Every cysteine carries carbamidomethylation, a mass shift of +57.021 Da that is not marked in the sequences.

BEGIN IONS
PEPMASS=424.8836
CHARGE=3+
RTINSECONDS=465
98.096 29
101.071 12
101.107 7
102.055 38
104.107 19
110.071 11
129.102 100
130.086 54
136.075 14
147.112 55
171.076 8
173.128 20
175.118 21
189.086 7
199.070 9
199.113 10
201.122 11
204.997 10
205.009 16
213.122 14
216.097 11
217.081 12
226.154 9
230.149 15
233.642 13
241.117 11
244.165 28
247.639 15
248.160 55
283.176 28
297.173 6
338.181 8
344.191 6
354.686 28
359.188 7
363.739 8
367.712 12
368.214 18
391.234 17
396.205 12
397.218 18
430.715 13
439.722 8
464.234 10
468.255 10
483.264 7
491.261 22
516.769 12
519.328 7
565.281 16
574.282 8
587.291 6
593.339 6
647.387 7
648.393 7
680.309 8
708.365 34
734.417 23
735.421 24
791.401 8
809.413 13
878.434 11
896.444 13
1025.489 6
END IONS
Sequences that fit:
#1 [Delta:H(2)C(2)]-VDRPVDTSETK: very likely, 85%
Theoretical neutral mass: 1271.6357 Da | Error: -5.3 ppm | Cleavages seen: 10 of 10 | Protein match: Titin (Ttn, A2ASS6) | Position in protein: 1970-1980 | Taxon: Mus musculus | Precursor neutral mass: 1271.629 Da
Peak identities: {"98.096": "a1", "101.107": "imm(K)", "102.055": "imm(E)", "129.102": "y1-H2O", "130.086": "y1-NH3", "147.112": "y1", "171.076": "TS-H2O internal", "189.086": "TS internal", "199.070": "DT-H2O internal", "199.113": "b3++", "213.122": "a2", "217.081": "DT internal", "230.149": "y2-H2O", "241.117": "b2", "247.639": "b4++", "248.160": "y2", "297.173": "b5++", "354.686": "b6++", "359.188": "y3-H2O", "396.205": "b7-H2O++", "397.218": "b3", "439.722": "b8-H2O++", "464.234": "y4", "468.255": "DRPV internal", "516.769": "y9++", "565.281": "y5", "574.282": "y10++", "593.339": "b5", "680.309": "y6", "708.365": "b6", "791.401": "b7-H2O", "809.413": "b7", "878.434": "b8-H2O", "896.444": "b8", "1025.489": "b9"}

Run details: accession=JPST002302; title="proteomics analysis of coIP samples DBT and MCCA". Biological source: Mus musculus. Recorded for this sample: genotype: wild type; treatment: anti-MCCA antibody pull-down. Protease for the digest: trypsin. Instrument: Q Exactive; fragmentation: HCD.